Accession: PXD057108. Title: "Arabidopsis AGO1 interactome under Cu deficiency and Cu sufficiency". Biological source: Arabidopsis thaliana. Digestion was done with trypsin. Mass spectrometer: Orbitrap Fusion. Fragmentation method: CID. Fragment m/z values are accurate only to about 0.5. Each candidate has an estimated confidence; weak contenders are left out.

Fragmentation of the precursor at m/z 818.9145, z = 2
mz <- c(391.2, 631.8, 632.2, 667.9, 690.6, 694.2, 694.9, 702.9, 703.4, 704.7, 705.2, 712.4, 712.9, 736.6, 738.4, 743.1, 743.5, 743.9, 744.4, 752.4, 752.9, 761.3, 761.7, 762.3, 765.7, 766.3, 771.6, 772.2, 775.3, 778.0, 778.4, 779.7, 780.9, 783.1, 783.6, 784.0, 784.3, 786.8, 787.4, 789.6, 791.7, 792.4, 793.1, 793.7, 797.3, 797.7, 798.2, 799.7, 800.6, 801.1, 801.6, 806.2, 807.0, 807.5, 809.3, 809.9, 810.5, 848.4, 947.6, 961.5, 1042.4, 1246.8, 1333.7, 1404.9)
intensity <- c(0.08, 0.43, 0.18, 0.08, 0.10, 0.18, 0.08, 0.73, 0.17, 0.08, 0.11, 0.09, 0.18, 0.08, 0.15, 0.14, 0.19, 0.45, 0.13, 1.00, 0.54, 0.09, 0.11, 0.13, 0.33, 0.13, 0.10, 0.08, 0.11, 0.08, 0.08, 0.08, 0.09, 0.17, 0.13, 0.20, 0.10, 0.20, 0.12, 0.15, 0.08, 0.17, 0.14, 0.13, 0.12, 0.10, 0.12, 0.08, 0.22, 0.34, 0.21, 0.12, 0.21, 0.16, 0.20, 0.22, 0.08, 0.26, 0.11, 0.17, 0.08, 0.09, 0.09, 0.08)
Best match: NLYGEVIGTRTEAVD - 0.99
Modifications: none; Chemical formula: C70H113N19O26; Precursor error: +2.5 ppm; Bond coverage: 7 of 14; Specificity: one end was not made by the enzyme; Residues the ladder does not order: N1-Y3, G4-V6, G8-T9, R10-E12
Peak assignments: 391.2 b3, 702.9 b13++, 752.4 b14++, 789.6 b7, 809.9 prec-H2O++, 848.4 y8, 947.6 b9, 961.5 y9, 1042.4 y10-H2O, 1246.8 y12, 1333.7 b12, 1404.9 b13